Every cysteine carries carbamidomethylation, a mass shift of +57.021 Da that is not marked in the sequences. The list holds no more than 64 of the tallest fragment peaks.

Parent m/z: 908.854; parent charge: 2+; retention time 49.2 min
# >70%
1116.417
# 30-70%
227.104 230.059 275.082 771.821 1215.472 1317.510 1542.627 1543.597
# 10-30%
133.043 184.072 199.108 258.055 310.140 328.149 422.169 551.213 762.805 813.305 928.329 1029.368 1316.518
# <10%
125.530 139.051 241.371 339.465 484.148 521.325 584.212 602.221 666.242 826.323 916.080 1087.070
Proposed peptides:
1. CNPETVSTDFDECDK - almost certain
PTMs: only the fixed ones | Molecular formula: C72H109N19O32S2 | Monoisotopic mass: 1815.6927 Da | Share of listed intensity explained: 77% | Organism: Homo sapiens | Neutral mass: 1815.693 Da | Order not shown by the fragments: C1-N2, P3-E4, C13-K15
Interpreted peaks: 1116.417 [y9], 1542.627 [y13], 275.082 [b2], 771.821 [y13²⁺], 227.104 [internal PE], 1215.472 [y10], 1316.518 [y11], 928.329 [y7], 133.043 [a1], 310.140 [internal PET-H2O], 551.213 [y4], 328.149 [internal PET], 422.169 [y3], 258.055 [b2-NH3], 813.305 [y6], 762.805 [y13-H2O²⁺], 1029.368 [y8], 199.108 [internal PE-CO], 666.242 [y5], 584.212 [b5-H2O], 602.221 [b5], 484.148 [b4-NH3]

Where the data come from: Species of origin: Homo sapiens. Experimental condition: method: Q Exactive, LC-MS/MS. Fragment ions were generated by HCD.